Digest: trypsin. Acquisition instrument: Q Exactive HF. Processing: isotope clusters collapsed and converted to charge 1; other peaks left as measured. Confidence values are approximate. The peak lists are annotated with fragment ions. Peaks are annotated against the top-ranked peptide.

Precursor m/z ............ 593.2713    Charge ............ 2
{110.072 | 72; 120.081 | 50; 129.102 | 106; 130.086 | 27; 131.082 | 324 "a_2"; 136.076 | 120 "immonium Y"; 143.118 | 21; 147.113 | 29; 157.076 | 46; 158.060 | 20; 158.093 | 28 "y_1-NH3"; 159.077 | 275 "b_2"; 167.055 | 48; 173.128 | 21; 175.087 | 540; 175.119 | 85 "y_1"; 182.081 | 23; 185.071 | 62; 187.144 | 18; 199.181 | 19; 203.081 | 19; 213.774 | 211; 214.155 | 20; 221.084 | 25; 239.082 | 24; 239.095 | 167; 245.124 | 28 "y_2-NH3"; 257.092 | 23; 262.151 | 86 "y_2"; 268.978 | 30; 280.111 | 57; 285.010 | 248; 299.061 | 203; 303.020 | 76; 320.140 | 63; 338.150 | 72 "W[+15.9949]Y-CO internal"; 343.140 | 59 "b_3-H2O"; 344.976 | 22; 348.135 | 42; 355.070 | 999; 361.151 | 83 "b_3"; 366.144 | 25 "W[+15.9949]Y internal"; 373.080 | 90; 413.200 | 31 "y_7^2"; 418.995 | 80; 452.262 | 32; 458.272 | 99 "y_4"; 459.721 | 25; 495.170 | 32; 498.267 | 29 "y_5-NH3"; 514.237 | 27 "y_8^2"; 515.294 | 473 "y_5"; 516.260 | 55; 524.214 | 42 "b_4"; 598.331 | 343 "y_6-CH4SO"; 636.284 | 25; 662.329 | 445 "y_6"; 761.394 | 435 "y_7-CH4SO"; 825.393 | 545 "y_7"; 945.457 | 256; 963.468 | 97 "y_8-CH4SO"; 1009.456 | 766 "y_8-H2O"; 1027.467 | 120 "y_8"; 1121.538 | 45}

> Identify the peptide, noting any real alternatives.
1. SAW[+15.9949]YM[+15.9949]GPVSR, high